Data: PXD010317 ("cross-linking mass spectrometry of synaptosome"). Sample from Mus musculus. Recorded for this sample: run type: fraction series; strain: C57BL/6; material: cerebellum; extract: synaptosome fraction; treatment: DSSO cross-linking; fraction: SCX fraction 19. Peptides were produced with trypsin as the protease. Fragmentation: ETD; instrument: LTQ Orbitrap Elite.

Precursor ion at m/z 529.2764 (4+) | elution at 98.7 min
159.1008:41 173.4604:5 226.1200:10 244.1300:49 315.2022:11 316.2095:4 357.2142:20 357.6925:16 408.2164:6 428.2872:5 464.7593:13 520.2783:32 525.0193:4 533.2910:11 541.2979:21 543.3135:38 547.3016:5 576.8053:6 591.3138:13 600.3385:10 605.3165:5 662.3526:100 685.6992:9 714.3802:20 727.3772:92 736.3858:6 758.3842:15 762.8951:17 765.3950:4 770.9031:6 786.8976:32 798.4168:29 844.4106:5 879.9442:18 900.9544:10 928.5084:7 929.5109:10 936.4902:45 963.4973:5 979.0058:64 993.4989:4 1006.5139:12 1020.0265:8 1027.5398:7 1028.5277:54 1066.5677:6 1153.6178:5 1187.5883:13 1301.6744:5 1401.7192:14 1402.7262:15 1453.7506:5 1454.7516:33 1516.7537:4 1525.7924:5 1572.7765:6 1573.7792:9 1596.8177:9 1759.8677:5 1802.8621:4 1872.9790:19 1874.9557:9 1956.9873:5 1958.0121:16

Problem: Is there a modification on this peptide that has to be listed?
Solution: No modifications to list.

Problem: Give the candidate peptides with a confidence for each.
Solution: EPLYAAFPGSHLTNGDLRR
Confidence in the match: 98%
Other candidates: nothing close

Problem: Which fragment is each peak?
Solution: [(159.1008, "z1+ +R"), (315.2022, "z2+ +R"), (428.2872, "z3+ +L"), (543.3135, "z4+ +D"), (600.3385, "z5+ +G"), (714.3802, "z6+ +N"), (357.6925, "z6++"), (408.2164, "z7++ +T"), (928.5084, "z8+ +L"), (464.7593, "z8++"), (533.2910, "z9++ +H"), (576.8053, "z10++ +S"), (605.3165, "z11++ +G"), (1453.7506, "z13+ +FP"), (727.3772, "z13++"), (762.8951, "z14++ +A"), (798.4168, "z15++ +A"), (879.9442, "z16++ +Y"), (936.4902, "z17++ +L"), (244.1300, "c2+ +EP"), (357.2142, "c3+ +L"), (520.2783, "c4+ +Y"), (591.3138, "c5+ +A"), (662.3526, "c6+ +A"), (963.4973, "c9+ +FPG"), (1187.5883, "c11+ +SH"), (1401.7192, "c13+ +LT"), (758.3842, "c14++ +N"), (1572.7765, "c15+ +G"), (786.8976, "c15++"), (844.4106, "c16++ +D"), (900.9544, "c17++ +L"), (1956.9873, "c18+ +R"), (979.0058, "c18++"), (316.2095, "z2+H+"), (1153.6178, "z10+H+"), (1454.7516, "z13+H+"), (1525.7924, "z14+H+"), (1872.9790, "z17+H+"), (1402.7262, "c13+ isotope"), (1573.7792, "c15+ isotope")]

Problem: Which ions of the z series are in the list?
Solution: z1, z2, z3, z4, z5, z6, z7, z8, z9, z10, z11, z13, z14, z15, z16 and z17.

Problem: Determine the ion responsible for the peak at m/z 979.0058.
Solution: For m/z 979.0058, the assignment is c18++: the first 18 residues (EPLYAAFPGSHLTNGDLR), charge 2+.